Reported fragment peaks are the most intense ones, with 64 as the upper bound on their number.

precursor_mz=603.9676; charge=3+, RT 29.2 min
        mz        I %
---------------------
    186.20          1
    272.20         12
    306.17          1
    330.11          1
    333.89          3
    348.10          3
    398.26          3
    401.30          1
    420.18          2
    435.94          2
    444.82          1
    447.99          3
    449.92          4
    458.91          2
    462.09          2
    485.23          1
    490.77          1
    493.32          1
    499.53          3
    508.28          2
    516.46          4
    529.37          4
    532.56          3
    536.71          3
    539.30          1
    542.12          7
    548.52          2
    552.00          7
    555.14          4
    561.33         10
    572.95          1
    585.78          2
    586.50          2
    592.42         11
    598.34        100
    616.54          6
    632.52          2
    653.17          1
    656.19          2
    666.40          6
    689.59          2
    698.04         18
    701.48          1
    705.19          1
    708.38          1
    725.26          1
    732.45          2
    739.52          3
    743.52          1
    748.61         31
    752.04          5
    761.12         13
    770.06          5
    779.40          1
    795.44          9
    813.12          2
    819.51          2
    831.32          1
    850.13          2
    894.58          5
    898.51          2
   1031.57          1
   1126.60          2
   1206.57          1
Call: EGKTYEAHVEHKEPR
Posterior probability: 0.99
Alternatives: nothing close
Calculated mass: 1808.8806 Da | Precursor mass error: +0.2 ppm | Intensity explained: 74% | Source protein: Tripartite motif-containing protein 72 (TRIM72, A0A6J0UQD9) | Protein positions: 390-404 | Order not shown by the fragments: E1-G2, K12-E13, P14-R15
Fragment matches:
272.20 → y2
333.89 → y5²⁺
447.99 → y7²⁺
449.92 → b8-H2O²⁺
516.46 → y8²⁺
529.37 → y4
542.12 → y13³⁺
552.00 → y9²⁺
561.33 → b5-H2O or y14³⁺
598.34 → precursor-H2O³⁺
616.54 → y10²⁺
666.40 → y5
698.04 → y11²⁺
739.52 → y12-H2O²⁺
748.61 → y12²⁺
761.12 → b13-H2O²⁺
770.06 → b13²⁺
779.40 → b7
795.44 → y6
894.58 → y7
1031.57 → y8

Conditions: The sample is from Pogona vitticeps. For digestion, trypsin was used. The instrument in this experiment was Orbitrap Fusion Lumos. Fragment m/z values are accurate only to about 0.5.